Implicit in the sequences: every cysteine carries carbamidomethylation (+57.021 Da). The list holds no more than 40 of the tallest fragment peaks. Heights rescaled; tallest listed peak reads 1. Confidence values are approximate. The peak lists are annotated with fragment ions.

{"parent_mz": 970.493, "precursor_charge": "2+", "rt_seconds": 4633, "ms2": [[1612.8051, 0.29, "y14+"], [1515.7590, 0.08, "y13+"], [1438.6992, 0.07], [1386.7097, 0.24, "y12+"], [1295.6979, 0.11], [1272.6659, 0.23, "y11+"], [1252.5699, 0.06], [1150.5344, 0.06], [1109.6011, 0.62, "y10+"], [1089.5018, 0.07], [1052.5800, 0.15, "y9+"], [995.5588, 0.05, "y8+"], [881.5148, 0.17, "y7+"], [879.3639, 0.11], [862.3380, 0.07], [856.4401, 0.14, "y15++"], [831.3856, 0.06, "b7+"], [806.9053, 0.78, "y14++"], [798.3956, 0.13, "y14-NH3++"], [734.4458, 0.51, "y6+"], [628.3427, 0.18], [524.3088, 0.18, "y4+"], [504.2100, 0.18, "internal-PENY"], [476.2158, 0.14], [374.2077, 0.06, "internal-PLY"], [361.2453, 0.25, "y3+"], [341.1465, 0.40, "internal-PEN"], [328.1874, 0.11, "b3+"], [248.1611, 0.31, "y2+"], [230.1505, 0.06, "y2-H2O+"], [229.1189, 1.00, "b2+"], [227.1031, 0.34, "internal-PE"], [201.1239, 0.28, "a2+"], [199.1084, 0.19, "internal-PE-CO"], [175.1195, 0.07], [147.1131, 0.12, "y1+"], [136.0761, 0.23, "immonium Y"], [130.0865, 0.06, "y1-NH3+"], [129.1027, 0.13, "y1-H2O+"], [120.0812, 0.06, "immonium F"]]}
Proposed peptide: VEVPENYGGNFPLYLTK [99%]
Mods: none
Intensity explained: 89%
Backbone bonds with an ion: 14 of 16

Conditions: Species: Homo sapiens. Sample conditions: material: kidney tissue; method: LC-MS/MS, Q Exactive HF. Fragmentation mode: HCD.